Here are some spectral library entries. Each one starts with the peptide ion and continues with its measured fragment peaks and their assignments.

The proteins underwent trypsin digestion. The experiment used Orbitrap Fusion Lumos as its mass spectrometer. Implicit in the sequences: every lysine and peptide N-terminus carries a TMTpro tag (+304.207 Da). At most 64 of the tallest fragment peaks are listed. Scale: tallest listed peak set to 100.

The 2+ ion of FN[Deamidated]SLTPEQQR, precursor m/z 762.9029
(958.493, 100) y8
(1364.656, 57)
(1363.659, 40)
(567.310, 34) b2
(451.320, 25)
(1073.520, 25) y9
(522.357, 24)
(1367.665, 23)
(592.326, 19)
(993.499, 15)
(657.331, 14) y5
(992.497, 14)
(431.234, 13) y3
(868.473, 13) b5
(653.398, 13)
(226.816, 13)
(731.393, 13)
(1369.672, 12)
(452.282, 12) b1
(720.384, 11)
(634.393, 11)
(297.155, 11)
(950.552, 10)
(640.303, 10) y5-NH3
(1346.637, 10)
(175.119, 9) y1
(305.214, 9) intact tag
(406.262, 8)
(914.471, 8)
(777.402, 8)
(734.453, 8)
(477.299, 8)
(651.419, 8)
(521.307, 7)
(424.287, 7) a1
(606.396, 7)
(753.895, 7) precursor-H2O^2
(850.459, 6) b5-H2O
(949.552, 6)
(654.339, 6) b3
(879.458, 6)
(470.292, 6)
(230.169, 6)
(1055.513, 6) y9-H2O
(1027.513, 6)
(1106.580, 6)
(878.453, 6)
(233.178, 5)
(1292.615, 5)
(553.793, 5)
(861.445, 5)
(1220.589, 5)
(226.832, 5)
(355.161, 4) int PEQ
(1052.593, 4)
(520.304, 4)
(488.746, 4)
(1063.050, 4)
(871.462, 4) y7
(1022.556, 4)
(483.217, 4) int PEQQ
(1094.564, 4) b7
(397.183, 4)
(361.196, 4)
Certainty: 99%